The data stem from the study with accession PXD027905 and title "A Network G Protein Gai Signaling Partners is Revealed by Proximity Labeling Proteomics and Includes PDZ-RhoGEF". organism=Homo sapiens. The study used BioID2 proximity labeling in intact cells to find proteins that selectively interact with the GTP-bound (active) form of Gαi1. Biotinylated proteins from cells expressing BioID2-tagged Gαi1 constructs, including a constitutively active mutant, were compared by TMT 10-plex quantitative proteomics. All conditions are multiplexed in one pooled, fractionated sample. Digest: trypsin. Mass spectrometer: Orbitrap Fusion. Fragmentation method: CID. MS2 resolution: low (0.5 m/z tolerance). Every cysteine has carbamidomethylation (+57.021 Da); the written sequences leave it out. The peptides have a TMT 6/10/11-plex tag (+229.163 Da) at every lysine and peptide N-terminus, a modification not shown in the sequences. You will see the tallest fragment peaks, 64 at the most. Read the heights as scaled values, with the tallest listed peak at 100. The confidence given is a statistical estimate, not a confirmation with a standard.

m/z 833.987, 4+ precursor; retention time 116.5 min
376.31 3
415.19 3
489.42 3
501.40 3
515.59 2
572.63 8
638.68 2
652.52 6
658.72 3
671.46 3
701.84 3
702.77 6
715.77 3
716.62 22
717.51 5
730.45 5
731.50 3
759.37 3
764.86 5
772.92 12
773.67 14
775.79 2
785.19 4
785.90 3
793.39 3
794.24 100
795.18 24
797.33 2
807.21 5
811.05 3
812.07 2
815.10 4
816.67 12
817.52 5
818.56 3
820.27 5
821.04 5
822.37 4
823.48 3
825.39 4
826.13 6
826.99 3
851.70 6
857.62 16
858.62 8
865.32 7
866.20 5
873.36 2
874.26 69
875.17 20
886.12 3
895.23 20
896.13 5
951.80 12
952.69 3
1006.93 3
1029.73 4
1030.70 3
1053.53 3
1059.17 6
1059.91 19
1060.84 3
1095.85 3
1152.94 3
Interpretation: LKESINCQLSDPSSTKPGTLLK
Chance of being right: 0.99
Competing matches: none close
Mods: only the fixed ones; Molecular formula: C135[13C]16H258N32[15N]4O44S; Theoretical neutral mass: 3331.9197 Da; Share of listed intensity explained: 57%; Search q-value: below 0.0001
Peak labels: 376.31 (y1), 489.42 (y2), 716.62 (b8++), 772.92 (b9++), 794.24 (y11++), 816.67 (b10++), 851.70 (y12++), 857.62 (y6), 858.62 (y6 iso1), 874.26 (b11++), 895.23 (y13++), 951.80 (y14++), 1029.73 (b5), 1030.70 (b5 iso1), 1059.91 (b15++)